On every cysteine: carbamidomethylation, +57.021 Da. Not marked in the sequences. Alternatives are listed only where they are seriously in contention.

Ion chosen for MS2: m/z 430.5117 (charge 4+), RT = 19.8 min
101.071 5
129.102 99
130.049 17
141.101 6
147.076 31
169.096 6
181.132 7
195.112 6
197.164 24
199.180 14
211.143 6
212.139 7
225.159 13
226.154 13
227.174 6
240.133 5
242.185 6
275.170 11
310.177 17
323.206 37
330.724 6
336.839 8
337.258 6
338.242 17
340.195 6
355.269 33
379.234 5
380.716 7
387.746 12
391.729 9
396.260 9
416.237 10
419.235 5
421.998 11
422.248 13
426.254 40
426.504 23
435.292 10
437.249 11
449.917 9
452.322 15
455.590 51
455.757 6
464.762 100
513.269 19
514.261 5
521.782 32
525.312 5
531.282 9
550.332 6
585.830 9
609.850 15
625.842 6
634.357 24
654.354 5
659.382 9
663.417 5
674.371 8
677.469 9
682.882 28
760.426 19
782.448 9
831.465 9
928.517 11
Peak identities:
m/z 101.07: immonium Q
m/z 130.05: y1-NH3
m/z 141.10: internal PA-CO
m/z 147.08: y1
m/z 169.10: internal PA
m/z 195.11: internal PP
m/z 199.18: internal LL-CO
m/z 211.14: internal LP
m/z 225.16: b2-NH3
m/z 226.15: internal PK
m/z 227.17: internal LL
m/z 242.19: b2
m/z 275.17: y2
m/z 310.18: y8(3+)
m/z 323.21: internal PPK
m/z 330.72: b6-NH3(2+)
m/z 337.26: b3-H2O
m/z 338.24: b3-NH3
m/z 340.20: internal PKN
m/z 355.27: b3
m/z 380.72: y6(2+)
m/z 387.75: b7-NH3(2+)
m/z 396.26: b7(2+)
m/z 416.24: y7(2+)
m/z 426.25: prec-NH3(4+)
m/z 426.50: prec-NH3(4+) M+1
m/z 435.29: b4-NH3
m/z 437.25: internal PPKN
m/z 452.32: b4
m/z 455.59: y12(3+)
m/z 455.76: y8-H2O(2+)
m/z 464.76: y8(2+)
m/z 513.27: y9-NH3(2+)
m/z 514.26: y4-NH3
m/z 521.78: y9(2+)
m/z 531.28: y4
m/z 585.83: y10(2+)
m/z 625.84: y11-NH3(2+)
m/z 634.36: y11(2+)
m/z 654.35: internal PATKQQ
m/z 659.38: y5
m/z 674.37: y12-NH3(2+)
m/z 677.47: b6
m/z 682.88: y12(2+)
m/z 760.43: y6
m/z 831.47: y7
m/z 928.52: y8
Shortlist:
  KLLPPKNPATKQQKQ [secure]
Chemical formula: C77H135N23O21
Theoretical neutral mass: 1718.0203 Da
Share of listed intensity explained: 76%
Source protein: Copine-3 (CPNE3, O75131)
Organism: Homo sapiens
Precursor neutral mass: 1718.018 Da

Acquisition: Source organism: Homo sapiens. Precursor fragmentation: HCD.